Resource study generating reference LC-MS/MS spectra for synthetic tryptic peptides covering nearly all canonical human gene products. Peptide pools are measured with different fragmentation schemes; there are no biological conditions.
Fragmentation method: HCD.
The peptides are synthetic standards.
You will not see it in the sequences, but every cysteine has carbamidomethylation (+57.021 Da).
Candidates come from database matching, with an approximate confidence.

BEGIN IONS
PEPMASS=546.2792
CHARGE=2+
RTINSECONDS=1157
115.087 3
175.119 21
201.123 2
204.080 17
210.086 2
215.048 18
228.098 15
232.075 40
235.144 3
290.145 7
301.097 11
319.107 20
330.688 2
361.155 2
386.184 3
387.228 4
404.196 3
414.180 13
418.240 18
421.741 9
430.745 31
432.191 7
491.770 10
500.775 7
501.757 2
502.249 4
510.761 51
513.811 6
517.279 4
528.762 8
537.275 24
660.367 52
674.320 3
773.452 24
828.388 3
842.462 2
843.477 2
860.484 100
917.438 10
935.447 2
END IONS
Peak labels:
175.119  y1+
290.145  y2+
418.240  y3+
660.367  y5+
330.688  y5++
773.452  y6+
387.228  y6++
860.484  y7+
430.745  y7++
510.761  y8++
232.075  b2+
319.107  b3+
432.191  b4+
674.320  b6+
917.438  b8+
421.741  y7-H2O++
501.757  y8-H2O++
502.249  y8-NH3++
301.097  b3-H2O+
414.180  b4-H2O+
204.080  a2+
404.196  a4+
537.275  precursor-H2O++
201.123  SL internal
361.155  CSL internal
Proposed sequence: ACSLLEKDR
Probability: 99%
Monoisotopic mass: 1090.5441 Da | Mass error: -0.2 ppm | Intensity explained: 84% | Backbone bonds with an ion: 7 of 8 | Measured neutral mass: 1090.544 Da | Order not shown by the fragments: L5-E6